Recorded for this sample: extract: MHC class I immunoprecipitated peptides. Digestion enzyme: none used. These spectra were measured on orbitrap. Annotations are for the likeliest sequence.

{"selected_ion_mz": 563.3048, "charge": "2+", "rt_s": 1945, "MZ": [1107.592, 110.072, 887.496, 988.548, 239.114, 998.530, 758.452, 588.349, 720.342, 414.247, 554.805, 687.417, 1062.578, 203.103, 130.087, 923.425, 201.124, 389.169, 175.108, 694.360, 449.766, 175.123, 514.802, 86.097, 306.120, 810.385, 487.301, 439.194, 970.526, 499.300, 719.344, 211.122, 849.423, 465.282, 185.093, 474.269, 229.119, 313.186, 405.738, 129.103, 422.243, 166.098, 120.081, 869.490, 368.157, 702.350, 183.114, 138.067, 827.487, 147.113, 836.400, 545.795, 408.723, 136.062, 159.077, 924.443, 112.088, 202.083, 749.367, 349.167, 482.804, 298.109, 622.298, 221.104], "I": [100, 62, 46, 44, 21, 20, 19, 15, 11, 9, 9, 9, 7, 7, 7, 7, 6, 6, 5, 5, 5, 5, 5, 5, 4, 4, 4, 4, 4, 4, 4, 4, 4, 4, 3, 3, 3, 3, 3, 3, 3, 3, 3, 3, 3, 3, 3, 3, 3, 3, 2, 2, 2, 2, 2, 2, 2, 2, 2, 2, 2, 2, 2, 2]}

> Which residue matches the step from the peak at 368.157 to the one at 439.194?
The difference is 71.037, which corresponds to alanine (A), residue mass 71.037.

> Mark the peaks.
487.301 [y5], 588.349 [y6 +T], 687.417 [y7 +V], 758.452 [y8 +A], 887.496 [y9 +E], 988.548 [y10 +T], 239.114 [b2 +HT], 368.157 [b3 +E], 439.194 [b4 +A], 869.490 [y9-H2O], 970.526 [y10-H2O], 221.104 [b2-H2O], 211.122 [a2], 159.077 [int TG], 183.114 [int VT-H2O], 201.124 [int VT], 313.186 [int GVVG], 110.072 [imm(H)], 112.088 [imm(R-NH3)]

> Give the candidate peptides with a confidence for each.
HTEAVTGVVGR (confidence 99%)